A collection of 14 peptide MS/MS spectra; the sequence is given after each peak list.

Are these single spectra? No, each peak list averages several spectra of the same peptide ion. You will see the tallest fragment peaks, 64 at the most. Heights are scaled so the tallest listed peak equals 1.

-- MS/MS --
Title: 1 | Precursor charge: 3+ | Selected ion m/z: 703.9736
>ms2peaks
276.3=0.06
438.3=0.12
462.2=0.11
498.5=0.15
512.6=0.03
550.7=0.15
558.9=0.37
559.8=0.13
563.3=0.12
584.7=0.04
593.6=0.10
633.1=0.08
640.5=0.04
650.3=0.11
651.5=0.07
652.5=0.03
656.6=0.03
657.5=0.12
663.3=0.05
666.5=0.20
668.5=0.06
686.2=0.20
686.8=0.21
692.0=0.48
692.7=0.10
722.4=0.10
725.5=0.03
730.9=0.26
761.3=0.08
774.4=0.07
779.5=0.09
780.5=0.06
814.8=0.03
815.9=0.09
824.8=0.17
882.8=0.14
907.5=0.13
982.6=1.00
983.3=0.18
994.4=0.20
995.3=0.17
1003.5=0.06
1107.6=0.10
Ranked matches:
#1 HM(+15.99)M(+15.99)ELNSQISQESTDAEK | very high, 99%
Monoisotopic mass: 2108.8990 Da
Bond coverage: 11 of 17
From protein: SAGA complex/NuA4 acetyltransferase complex subunit Tra1 (tra1, Q9HFE8)
Ions assigned: 276.3 y(2)+; 462.2 y(4)+; 563.3 y(5)+; 650.3 y(6)+; 779.5 y(7)+; 907.5 y(8)+; 994.4 y(9)+; 1107.6 y(10)+; 438.3 b(7)++; 1003.5 b(8)+; 558.9 b(9)++; 666.5 b(11)++; 730.9 b(12)++; 774.4 b(13)++; 824.8 b(14)++; 882.8 b(15)++; 982.6 b(17)++; 761.3 y(7)-H2O+; 657.5 b(11)-H2O++; 815.9 b(14)-H2O++

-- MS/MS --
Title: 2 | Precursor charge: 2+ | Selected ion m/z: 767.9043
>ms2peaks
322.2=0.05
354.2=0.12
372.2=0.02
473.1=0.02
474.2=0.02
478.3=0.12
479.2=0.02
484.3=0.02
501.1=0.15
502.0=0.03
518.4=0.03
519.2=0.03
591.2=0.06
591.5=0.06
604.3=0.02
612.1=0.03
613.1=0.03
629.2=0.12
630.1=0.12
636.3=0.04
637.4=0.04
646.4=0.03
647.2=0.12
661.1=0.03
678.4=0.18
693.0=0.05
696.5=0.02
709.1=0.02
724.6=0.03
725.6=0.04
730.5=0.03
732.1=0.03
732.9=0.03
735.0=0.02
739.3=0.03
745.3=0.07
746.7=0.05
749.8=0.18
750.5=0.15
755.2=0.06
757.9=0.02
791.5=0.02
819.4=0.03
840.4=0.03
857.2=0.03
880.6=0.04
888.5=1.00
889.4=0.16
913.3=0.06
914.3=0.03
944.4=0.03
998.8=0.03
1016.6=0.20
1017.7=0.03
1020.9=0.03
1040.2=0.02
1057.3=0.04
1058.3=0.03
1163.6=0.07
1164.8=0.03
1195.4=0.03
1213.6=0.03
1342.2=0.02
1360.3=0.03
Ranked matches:
#1 ENQFQPLSLGVFR | very high, 99%
Monoisotopic mass: 1533.7940 Da
Bond coverage: 9 of 12
From protein: Glutathione synthetase large chain (gsa1, P35669)
Ions assigned: 322.2 y(2)+; 478.3 y(4)+; 591.5 y(5)+; 678.4 y(6)+; 791.5 y(7)+; 888.5 y(8)+; 1016.6 y(9)+; 1163.6 y(10)+; 646.4 y(11)++; 372.2 b(3)+; 519.2 b(4)+; 647.2 b(5)+; 944.4 b(8)+; 1213.6 b(11)+; 354.2 b(3)-H2O+; 501.1 b(4)-H2O+; 629.2 b(5)-H2O+; 840.4 b(7)-NH3+; 479.2 y(4)+ M+1; 502.0 b(4)-H2O+ M+1; 889.4 y(8)+ M+1; 1017.7 y(9)+ M+1

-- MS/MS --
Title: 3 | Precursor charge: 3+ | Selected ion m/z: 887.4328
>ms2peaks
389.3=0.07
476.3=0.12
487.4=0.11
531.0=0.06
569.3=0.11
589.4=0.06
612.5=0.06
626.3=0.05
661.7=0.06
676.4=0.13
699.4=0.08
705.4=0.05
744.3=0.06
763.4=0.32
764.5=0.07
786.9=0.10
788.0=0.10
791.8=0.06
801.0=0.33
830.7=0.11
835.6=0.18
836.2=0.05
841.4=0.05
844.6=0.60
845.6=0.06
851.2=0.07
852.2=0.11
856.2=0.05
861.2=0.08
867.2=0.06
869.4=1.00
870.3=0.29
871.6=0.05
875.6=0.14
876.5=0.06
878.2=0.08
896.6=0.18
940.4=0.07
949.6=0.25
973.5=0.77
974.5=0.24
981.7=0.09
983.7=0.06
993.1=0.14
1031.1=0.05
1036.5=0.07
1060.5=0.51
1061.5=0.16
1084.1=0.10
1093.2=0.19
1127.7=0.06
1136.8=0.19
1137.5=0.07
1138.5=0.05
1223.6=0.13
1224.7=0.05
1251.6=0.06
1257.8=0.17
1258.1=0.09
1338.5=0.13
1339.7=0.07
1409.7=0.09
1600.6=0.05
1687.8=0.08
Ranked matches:
#1 AHFEDVGLPGDIADYSPISSLSGGQK | very high, 99%
Monoisotopic mass: 2659.2766 Da
Bond coverage: 15 of 25
From protein: mRNA export factor elf1 (elf1, O14134)
Ions assigned: 389.3 y(4)+; 476.3 y(5)+; 589.4 y(6)+; 676.4 y(7)+; 763.4 y(8)+; 973.5 y(10)+; 487.4 y(10)++; 1060.5 y(11)+; 531.0 y(11)++; 1223.6 y(12)+; 612.5 y(12)++; 1338.5 y(13)+; 1409.7 y(14)+; 705.4 y(14)++; 896.6 y(18)++; 981.7 y(20)++; 1031.1 y(21)++; 699.4 b(6)+; 869.4 b(8)+; 1138.5 b(11)+; 1251.6 b(12)+; 626.3 b(12)++; 1600.6 b(15)+; 801.0 b(15)++; 1687.8 b(16)+; 844.6 b(16)++; 949.6 b(18)++; 993.1 b(19)++; 1036.5 b(20)++; 1093.2 b(21)++; 1136.8 b(22)++; 1257.8 b(25)++; 791.8 b(15)-H2O++; 835.6 b(16)-H2O++; 940.4 b(18)-H2O++; 1084.1 b(21)-H2O++; 1127.7 b(22)-H2O++; 841.4 a(8)+; 764.5 y(8)+ M+1; 870.3 b(8)+ M+1; 974.5 y(10)+ M+1; 1061.5 y(11)+ M+1; 1224.7 y(12)+ M+1; 1339.7 y(13)+ M+1

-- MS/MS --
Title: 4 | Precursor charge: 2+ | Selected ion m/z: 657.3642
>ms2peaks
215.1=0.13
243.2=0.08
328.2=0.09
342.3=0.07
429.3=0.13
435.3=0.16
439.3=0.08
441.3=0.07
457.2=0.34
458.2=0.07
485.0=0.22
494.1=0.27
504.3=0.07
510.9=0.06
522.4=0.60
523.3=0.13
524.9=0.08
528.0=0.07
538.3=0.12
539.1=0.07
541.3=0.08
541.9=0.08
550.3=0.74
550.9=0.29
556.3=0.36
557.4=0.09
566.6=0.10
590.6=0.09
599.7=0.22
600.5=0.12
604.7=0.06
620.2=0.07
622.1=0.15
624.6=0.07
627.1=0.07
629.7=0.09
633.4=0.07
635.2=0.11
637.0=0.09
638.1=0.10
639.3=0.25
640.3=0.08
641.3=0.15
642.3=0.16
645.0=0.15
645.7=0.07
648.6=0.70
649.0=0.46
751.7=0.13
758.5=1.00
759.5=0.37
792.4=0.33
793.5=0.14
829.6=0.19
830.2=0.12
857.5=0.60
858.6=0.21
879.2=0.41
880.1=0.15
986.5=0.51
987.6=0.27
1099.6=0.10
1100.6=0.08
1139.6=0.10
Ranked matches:
#1 DVIEVVHSFLR | very high, 99%
Monoisotopic mass: 1312.7139 Da
Bond coverage: 7 of 10
From protein: tRNA threonylcarbamoyladenosine dehydratase (tcd1, O13861)
Ions assigned: 435.3 y(3)+; 522.4 y(4)+; 758.5 y(6)+; 857.5 y(7)+; 986.5 y(8)+; 1099.6 y(9)+; 550.3 y(9)++; 215.1 b(2)+; 328.2 b(3)+; 457.2 b(4)+; 556.3 b(5)+; 792.4 b(7)+; 1139.6 b(10)+; 504.3 y(4)-H2O+; 642.3 y(5)-NH3+; 439.3 b(4)-H2O+; 538.3 b(5)-H2O+; 429.3 y(7)++ or a(4)+; 648.6 parent-H2O++; 458.2 b(4)+ M+1; 523.3 y(4)+ M+1; 557.4 b(5)+ M+1; 759.5 y(6)+ M+1; 793.5 b(7)+ M+1; 858.6 y(7)+ M+1; 987.6 y(8)+ M+1; 1100.6 y(9)+ M+1

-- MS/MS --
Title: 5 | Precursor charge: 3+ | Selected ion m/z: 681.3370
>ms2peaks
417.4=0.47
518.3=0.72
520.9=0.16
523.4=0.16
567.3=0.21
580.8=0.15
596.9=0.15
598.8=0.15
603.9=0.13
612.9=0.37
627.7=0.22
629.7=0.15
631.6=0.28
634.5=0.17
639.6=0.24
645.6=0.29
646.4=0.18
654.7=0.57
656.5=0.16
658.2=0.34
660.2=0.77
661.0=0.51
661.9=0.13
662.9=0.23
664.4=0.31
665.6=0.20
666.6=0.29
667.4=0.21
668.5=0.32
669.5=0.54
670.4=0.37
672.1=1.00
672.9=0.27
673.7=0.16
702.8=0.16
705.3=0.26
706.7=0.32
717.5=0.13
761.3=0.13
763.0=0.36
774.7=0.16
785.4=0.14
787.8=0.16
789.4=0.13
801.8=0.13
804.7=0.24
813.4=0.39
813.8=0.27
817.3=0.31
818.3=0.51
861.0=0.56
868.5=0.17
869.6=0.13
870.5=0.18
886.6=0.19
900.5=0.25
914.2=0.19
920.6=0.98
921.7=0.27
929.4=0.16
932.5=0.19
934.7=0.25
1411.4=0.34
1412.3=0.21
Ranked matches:
#1 ALYEDLLYDEDALTLER | very high, 99%
Monoisotopic mass: 2040.9892 Da
Bond coverage: 7 of 16
From protein: Probable cystathionine gamma-synthase (SPBC15D4.09c, O74314)
Ions assigned: 417.4 y(3)+; 518.3 y(4)+; 817.3 y(7)+; 612.9 y(10)++; 669.5 y(11)++; 705.3 b(6)+; 818.3 b(7)+; 1411.4 b(12)+; 706.7 b(12)++; 763.0 b(13)++; 813.4 b(14)++; 934.7 b(16)++; 861.0 b(15)-H2O++; 929.4 y(15)++ or y(8)-NH3+; 1412.3 b(12)+ M+1

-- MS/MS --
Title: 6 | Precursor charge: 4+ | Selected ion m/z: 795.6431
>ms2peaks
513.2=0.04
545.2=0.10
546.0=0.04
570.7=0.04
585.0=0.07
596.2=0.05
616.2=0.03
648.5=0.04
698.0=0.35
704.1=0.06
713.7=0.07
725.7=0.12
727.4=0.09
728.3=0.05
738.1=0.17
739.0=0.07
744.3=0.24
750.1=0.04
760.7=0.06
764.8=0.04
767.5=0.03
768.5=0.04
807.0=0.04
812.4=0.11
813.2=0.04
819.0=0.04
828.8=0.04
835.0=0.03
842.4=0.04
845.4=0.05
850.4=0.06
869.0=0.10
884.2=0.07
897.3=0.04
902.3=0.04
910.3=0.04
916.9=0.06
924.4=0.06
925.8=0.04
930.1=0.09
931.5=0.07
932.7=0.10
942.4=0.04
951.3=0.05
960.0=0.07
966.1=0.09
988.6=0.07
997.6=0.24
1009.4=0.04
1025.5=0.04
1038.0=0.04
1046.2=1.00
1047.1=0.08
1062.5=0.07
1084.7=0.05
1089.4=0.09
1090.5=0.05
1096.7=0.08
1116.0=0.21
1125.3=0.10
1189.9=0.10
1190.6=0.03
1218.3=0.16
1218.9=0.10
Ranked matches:
#1 HEFVTLGFGTPEQFDEWVRPELM(+15.99)ISAK | high, 90%
Monoisotopic mass: 3178.5434 Da
Bond coverage: 8 of 26
From protein: Fumarate hydratase, mitochondrial (fum1, O94552)
Ions assigned: 738.1 y(12)++; 869.0 y(14)++; 997.6 y(16)++; 1046.2 y(17)++; 698.0 y(17)+++; 1096.7 y(18)++; 1125.3 y(19)++; 513.2 b(4)+; 727.4 b(6)+; 931.5 b(8)+; 1089.4 b(10)+; 545.2 b(10)++; 1218.3 y(21)-H2O++; 728.3 b(6)+ M+1; 1090.5 b(10)+ M+1

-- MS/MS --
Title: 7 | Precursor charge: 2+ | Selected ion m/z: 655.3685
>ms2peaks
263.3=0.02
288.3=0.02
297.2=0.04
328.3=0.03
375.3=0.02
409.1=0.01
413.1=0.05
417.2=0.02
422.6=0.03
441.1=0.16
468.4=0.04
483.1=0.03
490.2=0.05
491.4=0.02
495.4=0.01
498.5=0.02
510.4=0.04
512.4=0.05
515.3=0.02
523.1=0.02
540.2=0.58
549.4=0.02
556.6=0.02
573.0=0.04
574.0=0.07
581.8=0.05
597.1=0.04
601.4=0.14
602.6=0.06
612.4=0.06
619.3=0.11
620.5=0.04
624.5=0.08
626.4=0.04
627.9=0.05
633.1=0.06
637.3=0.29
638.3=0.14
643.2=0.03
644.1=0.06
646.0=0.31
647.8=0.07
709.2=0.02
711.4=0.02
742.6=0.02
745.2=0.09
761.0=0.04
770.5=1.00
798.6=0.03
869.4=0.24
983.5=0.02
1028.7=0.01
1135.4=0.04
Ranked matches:
#1 C(+39.99)IALVPQLGSIR | very high, 99%
Monoisotopic mass: 1308.7224 Da
Bond coverage: 5 of 11
From protein: Pre-mRNA-splicing factor spp42 (spp42, O14187)
Ions assigned: 375.3 y(3)+; 770.5 y(7)+; 869.4 y(8)+; 441.1 b(4)+; 540.2 b(5)+; 637.3 b(6)+; 1135.4 b(11)+; 619.3 b(6)-H2O+; 413.1 a(4)+; 646.0 parent-H2O++; 638.3 b(6)+ M+1

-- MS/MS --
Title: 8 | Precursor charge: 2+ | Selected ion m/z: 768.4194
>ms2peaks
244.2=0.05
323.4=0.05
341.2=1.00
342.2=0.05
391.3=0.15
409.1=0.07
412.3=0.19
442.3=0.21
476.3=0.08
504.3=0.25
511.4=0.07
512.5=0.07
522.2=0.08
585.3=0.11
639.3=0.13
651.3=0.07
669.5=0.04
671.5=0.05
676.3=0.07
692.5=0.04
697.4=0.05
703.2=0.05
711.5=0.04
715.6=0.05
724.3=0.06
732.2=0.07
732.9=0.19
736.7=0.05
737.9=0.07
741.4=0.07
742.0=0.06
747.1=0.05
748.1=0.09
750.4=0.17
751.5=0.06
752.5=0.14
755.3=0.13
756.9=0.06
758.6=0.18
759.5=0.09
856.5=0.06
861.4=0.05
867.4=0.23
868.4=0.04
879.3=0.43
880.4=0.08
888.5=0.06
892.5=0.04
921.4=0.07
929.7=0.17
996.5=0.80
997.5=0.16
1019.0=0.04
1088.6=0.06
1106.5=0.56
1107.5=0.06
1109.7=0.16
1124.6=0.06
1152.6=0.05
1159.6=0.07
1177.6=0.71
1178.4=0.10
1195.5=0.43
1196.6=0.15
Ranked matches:
#1 EPLSIEDIQVAPPK | very high, 99%
Monoisotopic mass: 1534.8243 Da
Bond coverage: 9 of 13
From protein: Probable S-(hydroxymethyl)glutathione dehydrogenase 1 (SPBC1539.07c, P78870)
Ions assigned: 244.2 y(2)+; 341.2 y(3)+; 412.3 y(4)+; 511.4 y(5)+; 639.3 y(6)+; 752.5 y(7)+; 867.4 y(8)+; 996.5 y(9)+; 1109.7 y(10)+; 669.5 b(6)+; 1124.6 b(10)+; 1195.5 b(11)+; 409.1 b(4)-H2O+; 522.2 b(5)-H2O+; 651.3 b(6)-H2O+; 879.3 b(8)-H2O+; 1106.5 b(10)-H2O+; 1177.6 b(11)-H2O+; 868.4 y(8)+ M+1; 880.4 b(8)-H2O+ M+1; 997.5 y(9)+ M+1; 1178.4 b(11)-H2O+ M+1

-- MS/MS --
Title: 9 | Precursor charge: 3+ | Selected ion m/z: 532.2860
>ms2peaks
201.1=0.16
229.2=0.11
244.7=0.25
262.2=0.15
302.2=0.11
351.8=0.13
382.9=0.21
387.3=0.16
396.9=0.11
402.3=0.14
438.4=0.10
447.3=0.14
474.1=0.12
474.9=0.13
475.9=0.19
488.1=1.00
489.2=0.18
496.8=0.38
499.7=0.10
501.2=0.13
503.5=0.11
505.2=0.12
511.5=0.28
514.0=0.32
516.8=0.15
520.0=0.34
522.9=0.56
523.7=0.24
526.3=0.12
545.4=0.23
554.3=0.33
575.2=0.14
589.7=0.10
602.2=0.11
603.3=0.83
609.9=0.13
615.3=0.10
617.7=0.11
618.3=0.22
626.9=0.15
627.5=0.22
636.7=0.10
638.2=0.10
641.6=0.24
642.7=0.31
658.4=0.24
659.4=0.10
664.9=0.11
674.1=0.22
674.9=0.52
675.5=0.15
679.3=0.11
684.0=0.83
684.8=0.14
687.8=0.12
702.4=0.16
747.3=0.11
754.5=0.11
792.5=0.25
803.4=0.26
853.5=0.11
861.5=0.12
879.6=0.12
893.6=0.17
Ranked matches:
#1 DLISHLLTVDPESR | very high, 99%
Monoisotopic mass: 1593.8362 Da
Bond coverage: 8 of 13
From protein: Serine/threonine-protein kinase srk1 (srk1, O94547)
Ions assigned: 262.2 y(2)+; 603.3 y(5)+; 702.4 y(6)+; 351.8 y(6)++; 803.4 y(7)+; 402.3 y(7)++; 627.5 y(11)++; 684.0 y(12)++; 229.2 b(2)+; 679.3 b(6)+; 792.5 b(7)+; 396.9 b(7)++; 893.6 b(8)+; 447.3 b(8)++; 496.8 b(9)++; 554.3 b(10)++; 201.1 a(2)+

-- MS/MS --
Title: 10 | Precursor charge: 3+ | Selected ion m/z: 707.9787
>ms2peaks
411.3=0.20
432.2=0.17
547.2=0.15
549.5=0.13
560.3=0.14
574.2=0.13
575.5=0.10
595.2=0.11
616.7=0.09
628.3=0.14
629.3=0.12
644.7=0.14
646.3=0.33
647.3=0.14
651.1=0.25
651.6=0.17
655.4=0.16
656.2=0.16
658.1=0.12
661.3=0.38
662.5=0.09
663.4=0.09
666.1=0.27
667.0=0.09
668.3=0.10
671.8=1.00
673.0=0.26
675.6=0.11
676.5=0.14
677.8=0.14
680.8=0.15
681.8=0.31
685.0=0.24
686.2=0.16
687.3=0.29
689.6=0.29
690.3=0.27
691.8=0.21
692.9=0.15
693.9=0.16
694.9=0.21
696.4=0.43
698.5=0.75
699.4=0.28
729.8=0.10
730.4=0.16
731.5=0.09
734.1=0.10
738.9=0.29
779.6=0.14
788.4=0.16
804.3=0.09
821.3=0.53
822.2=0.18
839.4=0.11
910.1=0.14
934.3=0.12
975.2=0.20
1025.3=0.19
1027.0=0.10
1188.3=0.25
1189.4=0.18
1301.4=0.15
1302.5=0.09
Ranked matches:
#1 DGM(+15.99)NLVSYEYIC(+57.02)TQQER | very high, 99%
Monoisotopic mass: 2120.9143 Da
Bond coverage: 9 of 16
From protein: Alpha,alpha-trehalose-phosphate synthase [UDP-forming] (tps1, P40387)
Ions assigned: 432.2 y(3)+; 560.3 y(4)+; 661.3 y(5)+; 821.3 y(6)+; 411.3 y(6)++; 934.3 y(7)+; 549.5 y(8)++; 738.9 y(11)++; 788.4 y(12)++; 547.2 b(5)+; 646.3 b(6)+; 1025.3 b(9)+; 1188.3 b(10)+; 1301.4 b(11)+; 910.1 b(15)++; 804.3 y(6)-NH3+; 628.3 b(6)-H2O+; 647.3 b(6)+ M+1; 822.2 y(6)+ M+1; 1189.4 b(10)+ M+1; 1302.5 b(11)+ M+1

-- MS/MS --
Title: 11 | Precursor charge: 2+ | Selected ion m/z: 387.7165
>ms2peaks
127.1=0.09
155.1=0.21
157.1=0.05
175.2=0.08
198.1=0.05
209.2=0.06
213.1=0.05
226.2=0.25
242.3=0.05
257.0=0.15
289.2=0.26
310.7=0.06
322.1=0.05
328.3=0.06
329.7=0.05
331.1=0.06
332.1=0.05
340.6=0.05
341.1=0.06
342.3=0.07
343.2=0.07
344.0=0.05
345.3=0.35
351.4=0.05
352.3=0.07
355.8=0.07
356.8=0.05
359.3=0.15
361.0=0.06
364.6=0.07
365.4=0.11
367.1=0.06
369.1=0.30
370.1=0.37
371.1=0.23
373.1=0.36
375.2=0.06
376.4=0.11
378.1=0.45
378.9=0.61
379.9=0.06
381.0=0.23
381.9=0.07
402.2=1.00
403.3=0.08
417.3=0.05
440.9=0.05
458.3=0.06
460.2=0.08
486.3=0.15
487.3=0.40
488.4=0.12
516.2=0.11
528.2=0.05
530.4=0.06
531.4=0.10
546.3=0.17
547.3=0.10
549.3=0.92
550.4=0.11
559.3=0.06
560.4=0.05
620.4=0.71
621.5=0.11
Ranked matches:
#1 GPAFLNR | very high, 99%
Monoisotopic mass: 773.4184 Da
Bond coverage: 6 of 6
From protein: Nuclear bridge Ish domain protein les1 (les1, O94559)
Ions assigned: 175.2 y(1)+; 289.2 y(2)+; 402.2 y(3)+; 549.3 y(4)+; 620.4 y(5)+; 359.3 y(6)++; 155.1 b(2)+; 226.2 b(3)+; 373.1 b(4)+; 486.3 b(5)+; 157.1 y(1)-H2O+; 127.1 a(2)+; 198.1 a(3)+; 458.3 a(5)+; 378.9 parent-H2O++; 403.3 y(3)+ M+1; 550.4 y(4)+ M+1; 621.5 y(5)+ M+1

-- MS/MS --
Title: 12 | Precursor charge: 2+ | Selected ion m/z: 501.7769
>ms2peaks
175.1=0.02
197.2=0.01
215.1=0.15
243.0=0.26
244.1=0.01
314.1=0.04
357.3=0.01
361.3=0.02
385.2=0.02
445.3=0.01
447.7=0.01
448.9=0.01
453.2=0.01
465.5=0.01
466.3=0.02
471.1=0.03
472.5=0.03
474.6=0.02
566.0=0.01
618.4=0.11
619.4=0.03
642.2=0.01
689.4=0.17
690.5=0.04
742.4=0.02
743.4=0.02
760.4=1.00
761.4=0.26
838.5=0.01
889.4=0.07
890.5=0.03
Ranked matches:
#1 IEAAEQTLK | very high, 99%
Monoisotopic mass: 1001.5393 Da
Bond coverage: 4 of 8
From protein: Probable coatomer subunit epsilon (sec28, O74767)
Ions assigned: 618.4 y(5)+; 689.4 y(6)+; 760.4 y(7)+; 889.4 y(8)+; 243.0 b(2)+; 314.1 b(3)+; 385.2 b(4)+; 471.1 y(4)-H2O+; 215.1 a(2)+; 619.4 y(5)+ M+1; 690.5 y(6)+ M+1; 761.4 y(7)+ M+1; 890.5 y(8)+ M+1

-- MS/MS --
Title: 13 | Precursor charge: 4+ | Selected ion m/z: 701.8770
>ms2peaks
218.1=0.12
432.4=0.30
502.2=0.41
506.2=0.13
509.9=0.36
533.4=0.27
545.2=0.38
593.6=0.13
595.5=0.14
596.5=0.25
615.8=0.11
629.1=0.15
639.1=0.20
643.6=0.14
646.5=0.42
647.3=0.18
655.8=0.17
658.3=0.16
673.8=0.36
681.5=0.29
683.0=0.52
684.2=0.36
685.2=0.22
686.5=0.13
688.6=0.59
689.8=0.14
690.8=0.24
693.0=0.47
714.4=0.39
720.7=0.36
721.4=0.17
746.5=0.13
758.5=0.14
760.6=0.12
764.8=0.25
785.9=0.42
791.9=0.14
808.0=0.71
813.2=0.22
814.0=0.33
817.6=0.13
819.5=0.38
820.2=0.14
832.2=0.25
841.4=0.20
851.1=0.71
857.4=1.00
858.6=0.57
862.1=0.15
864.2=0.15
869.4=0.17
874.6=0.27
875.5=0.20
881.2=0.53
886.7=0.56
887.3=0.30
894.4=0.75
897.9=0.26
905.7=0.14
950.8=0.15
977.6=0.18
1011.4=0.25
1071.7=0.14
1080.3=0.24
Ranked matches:
#1 IAALEHGAAAIATSSGTSALFM(+15.99)ALTTLAK | very high, 99%
Monoisotopic mass: 2803.4790 Da
Bond coverage: 10 of 28
From protein: Homocysteine synthase (met17, O13326)
Ions assigned: 218.1 y(2)+; 432.4 y(4)+; 533.4 y(5)+; 646.5 y(6)+; 764.8 y(15)++; 808.0 y(16)++; 894.4 y(18)++; 950.8 y(19)++; 905.7 b(10)+; 509.9 b(11)++; 683.0 b(15)++; 841.4 b(19)++; 1080.3 b(23)++; 832.2 b(19)-H2O++; 897.9 b(20)++ or y(28)+++

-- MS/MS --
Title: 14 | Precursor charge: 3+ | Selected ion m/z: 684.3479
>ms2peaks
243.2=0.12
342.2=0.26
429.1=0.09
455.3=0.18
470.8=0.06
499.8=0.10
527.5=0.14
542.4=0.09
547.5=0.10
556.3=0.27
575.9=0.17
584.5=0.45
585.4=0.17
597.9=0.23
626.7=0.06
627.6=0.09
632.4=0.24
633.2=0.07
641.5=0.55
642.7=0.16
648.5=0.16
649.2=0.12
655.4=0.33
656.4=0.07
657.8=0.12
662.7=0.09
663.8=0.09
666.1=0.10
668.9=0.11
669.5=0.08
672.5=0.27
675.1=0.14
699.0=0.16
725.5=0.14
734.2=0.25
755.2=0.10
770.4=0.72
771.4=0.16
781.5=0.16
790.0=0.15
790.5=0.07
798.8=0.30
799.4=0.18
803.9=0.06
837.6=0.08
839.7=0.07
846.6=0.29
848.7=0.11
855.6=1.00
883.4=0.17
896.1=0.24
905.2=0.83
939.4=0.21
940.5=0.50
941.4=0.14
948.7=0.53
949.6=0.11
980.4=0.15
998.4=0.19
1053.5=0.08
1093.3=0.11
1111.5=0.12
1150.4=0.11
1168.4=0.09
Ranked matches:
#1 DILDVVDITDHPVEIDSR | high, 90%
Monoisotopic mass: 2050.0219 Da
Bond coverage: 6 of 17
From protein: ATP-dependent helicase hrq1 (hrq1, O13983)
Ions assigned: 584.5 y(10)++; 641.5 y(11)++; 699.0 y(12)++; 855.6 y(15)++; 342.2 b(3)+; 556.3 b(5)+; 655.4 b(6)+; 770.4 b(7)+; 883.4 b(8)+; 781.5 b(14)++; 575.9 y(10)-H2O++; 846.6 y(15)-H2O++; 656.4 b(6)+ M+1; 771.4 b(7)+ M+1

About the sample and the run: Source organism: Schizosaccharomyces pombe. Fragmented using CID. Fragment tolerance: 0.5 m/z.